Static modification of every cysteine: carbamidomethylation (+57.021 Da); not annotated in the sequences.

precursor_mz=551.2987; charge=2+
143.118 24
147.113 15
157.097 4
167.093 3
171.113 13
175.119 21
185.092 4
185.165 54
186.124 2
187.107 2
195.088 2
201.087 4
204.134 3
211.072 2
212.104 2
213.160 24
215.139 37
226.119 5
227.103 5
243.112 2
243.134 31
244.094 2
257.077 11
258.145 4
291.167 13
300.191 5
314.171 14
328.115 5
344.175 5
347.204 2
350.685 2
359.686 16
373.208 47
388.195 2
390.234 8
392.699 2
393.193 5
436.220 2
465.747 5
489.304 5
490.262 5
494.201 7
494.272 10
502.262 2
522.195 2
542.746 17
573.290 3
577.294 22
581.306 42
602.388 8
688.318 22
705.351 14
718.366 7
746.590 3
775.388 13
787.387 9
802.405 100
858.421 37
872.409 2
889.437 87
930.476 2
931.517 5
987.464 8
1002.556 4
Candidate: LVSPQSTVDR
Probability correct: 99%
Molecular formula: C46H80N14O17
Monoisotopic mass: 1100.5826 Da
Precursor error: +0.2 ppm
Explained intensity: 43%
From protein: TOG domain-containing protein (gcn-1, B3CJ34)
Residues: 1677-1686
Observed mass: 1100.583 Da
Matched peaks: 175.119 (y1 +R), 490.262 (y4 +TVD), 577.294 (y5 +S), 705.351 (y6 +Q), 802.405 (y7 +P), 889.437 (y8 +S), 213.160 (b2 +LV), 300.191 (b3 +S), 344.175 (y6-H2O++), 392.699 (y7-H2O++), 393.193 (y7-NH3++), 872.409 (y8-NH3), 436.220 (y8-H2O++), 185.165 (a2), 157.097 (int(SP-CO)), 185.092 (int(SP)), 187.107 (int(VS)), 226.119 (int(PQ))

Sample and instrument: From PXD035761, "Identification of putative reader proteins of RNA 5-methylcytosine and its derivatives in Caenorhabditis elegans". Sample organism: Caenorhabditis elegans. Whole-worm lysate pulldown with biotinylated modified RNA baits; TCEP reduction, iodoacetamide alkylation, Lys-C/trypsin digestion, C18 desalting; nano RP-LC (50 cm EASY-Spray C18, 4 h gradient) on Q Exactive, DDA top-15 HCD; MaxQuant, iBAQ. Sample details: material: whole worm lysate, RNA bait pulldown; time: gravid adult; medium: NGM plates with E. coli HB101. The protein sample was treated with trypsin for digestion. Which instrument? Q Exactive. Note that fragments of known charge are reported as if singly charged.